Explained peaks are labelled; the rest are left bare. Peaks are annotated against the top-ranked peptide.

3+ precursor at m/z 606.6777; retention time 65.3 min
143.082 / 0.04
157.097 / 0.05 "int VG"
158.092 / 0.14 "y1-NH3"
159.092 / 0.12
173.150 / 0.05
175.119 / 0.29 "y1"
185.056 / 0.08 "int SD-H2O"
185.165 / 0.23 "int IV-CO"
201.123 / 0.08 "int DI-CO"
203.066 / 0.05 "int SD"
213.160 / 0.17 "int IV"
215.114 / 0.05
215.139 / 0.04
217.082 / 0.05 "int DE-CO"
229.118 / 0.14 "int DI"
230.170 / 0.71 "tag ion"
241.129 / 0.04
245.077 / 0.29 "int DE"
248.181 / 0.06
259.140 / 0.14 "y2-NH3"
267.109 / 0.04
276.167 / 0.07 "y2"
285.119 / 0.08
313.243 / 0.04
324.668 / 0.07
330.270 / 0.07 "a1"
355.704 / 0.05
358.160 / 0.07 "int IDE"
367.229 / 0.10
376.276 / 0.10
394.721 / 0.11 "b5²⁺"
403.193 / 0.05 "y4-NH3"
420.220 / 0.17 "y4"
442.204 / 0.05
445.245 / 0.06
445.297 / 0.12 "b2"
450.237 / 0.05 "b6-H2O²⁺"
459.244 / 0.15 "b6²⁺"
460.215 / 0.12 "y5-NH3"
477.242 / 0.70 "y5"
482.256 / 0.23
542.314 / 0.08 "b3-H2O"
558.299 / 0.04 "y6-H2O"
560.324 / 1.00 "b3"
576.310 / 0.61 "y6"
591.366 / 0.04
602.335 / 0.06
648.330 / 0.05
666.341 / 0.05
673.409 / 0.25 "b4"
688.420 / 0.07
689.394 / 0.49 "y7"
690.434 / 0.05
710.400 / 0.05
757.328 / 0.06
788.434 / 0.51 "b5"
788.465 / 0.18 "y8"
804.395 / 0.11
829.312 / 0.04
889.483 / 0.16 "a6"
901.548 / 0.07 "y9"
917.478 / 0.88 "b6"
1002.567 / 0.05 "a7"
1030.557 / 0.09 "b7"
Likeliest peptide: K(+229.16)SDIDEIVLVGGSTR [0.90]; (+229.16)-KSDIDEIVLVGGSTR [0.10]
Mods: a TMT 6/10/11-plex tag on K1
Formula: C75[13C]4H137N20[15N]O27
Calculated monoisotopic mass: 1817.0097 Da
Matched intensity: 82%
Bonds covered: 12 of 14
From protein: Endoplasmic reticulum chaperone BiP (Hspa5, P20029)
Residues: 354-368
Species: Mus musculus
Observed mass: 1817.011 Da

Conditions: In terms of species, the sample is from Mus musculus. Recorded for this sample: material: liver. The peptides result from digestion with trypsin. These spectra were measured on Q Exactive HF.